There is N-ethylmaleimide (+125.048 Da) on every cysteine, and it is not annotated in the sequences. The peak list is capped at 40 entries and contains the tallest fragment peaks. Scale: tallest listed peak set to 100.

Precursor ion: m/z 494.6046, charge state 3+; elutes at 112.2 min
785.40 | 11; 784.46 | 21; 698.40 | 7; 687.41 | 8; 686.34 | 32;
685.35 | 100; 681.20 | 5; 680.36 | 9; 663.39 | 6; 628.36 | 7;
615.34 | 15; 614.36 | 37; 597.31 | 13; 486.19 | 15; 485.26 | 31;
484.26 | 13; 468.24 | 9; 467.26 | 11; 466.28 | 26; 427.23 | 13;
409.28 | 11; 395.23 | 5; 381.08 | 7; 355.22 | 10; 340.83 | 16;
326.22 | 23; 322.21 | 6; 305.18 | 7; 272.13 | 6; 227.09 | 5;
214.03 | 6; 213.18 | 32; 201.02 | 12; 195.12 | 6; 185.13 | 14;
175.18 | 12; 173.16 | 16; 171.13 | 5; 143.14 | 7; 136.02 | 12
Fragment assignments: 175.18 y1, 322.21 y2, 485.26 y3, 614.36 y4, 685.35 y5, 784.46 y6, 213.18 b2, 326.22 b3, 427.23 b4, 484.26 b5, 698.40 b7, 305.18 y2-NH3, 195.12 b2-H2O, 409.28 b4-H2O, 466.28 b5-H2O, 340.83 b7-H2O 2+, 185.13 a2, 597.31 b6 or y4-NH3, 136.02 Imm-Y, 615.34 y4 iso1, 686.34 y5 iso1, 785.40 y6 iso1
Best match: (+42.01)-VALTGLTVAEYFR [0.90]
PTMs: acetylation on the N-terminus | Formula: C69H108N16O20 | Mass error: -0.4 ppm | Intensity explained: 76% | Bond coverage: 10 of 12 | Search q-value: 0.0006 | Observed mass: 1480.792 Da | Stretches of unproven order: V1-A2, L6-T7

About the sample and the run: Species in the dataset: Homo sapiens and Mus musculus. Digest: trypsin. Fragmentation: HCD; instrument: Orbitrap Fusion Lumos. Fragment tolerance: 0.5 m/z.